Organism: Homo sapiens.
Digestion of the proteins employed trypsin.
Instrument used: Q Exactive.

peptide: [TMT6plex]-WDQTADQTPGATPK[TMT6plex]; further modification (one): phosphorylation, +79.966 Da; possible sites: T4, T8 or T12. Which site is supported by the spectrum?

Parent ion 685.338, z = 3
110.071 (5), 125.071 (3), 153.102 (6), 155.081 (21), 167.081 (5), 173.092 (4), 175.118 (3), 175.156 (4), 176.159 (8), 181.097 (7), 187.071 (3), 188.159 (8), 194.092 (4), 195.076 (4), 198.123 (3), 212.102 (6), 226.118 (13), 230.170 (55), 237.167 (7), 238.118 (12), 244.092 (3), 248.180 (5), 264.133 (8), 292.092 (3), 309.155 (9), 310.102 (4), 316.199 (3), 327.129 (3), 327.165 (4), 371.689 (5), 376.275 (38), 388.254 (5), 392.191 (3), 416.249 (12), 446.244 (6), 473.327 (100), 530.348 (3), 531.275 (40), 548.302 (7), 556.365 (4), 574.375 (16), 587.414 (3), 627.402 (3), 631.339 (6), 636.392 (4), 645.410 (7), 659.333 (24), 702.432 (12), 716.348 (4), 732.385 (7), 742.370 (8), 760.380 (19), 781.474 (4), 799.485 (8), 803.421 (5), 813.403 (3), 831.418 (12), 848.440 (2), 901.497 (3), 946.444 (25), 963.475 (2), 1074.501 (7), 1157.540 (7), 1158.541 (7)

The modification is assigned to T8: [TMT6plex]-WDQTADQT[Phospho]PGATPK[TMT6plex]. A modification at T8 accounts for b4 at 760.380, b5 at 831.418 and b6 at 946.444, whereas one at T4 does not. Agreement with y3 at 574.375, y5 at 702.432 and y6 at 799.485 is found for T8 but not for T12.

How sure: high, 99%
Annotation:
mz,ion
155.081,internal-PG
173.092,internal-TA
187.071,internal-AD
226.118,internal-PGA
230.170,tag ion
237.167,y2^2+
244.092,internal-DQ
327.165,internal-PGAT
376.275,y1
388.254,a1
416.249,b1
473.327,y2
531.275,b2
556.365,y3-18
574.375,y3
627.402,y4-18
631.339,a3
645.410,y4
659.333,b3
702.432,y5
732.385,a4
742.370,b4-18
760.380,b4
781.474,y6-18
799.485,y6
803.421,a5
813.403,b5-18
831.418,b5
946.444,b6
963.475,y7-17
1074.501,b7
1157.540,b8-98
1158.541,b8-98 isotope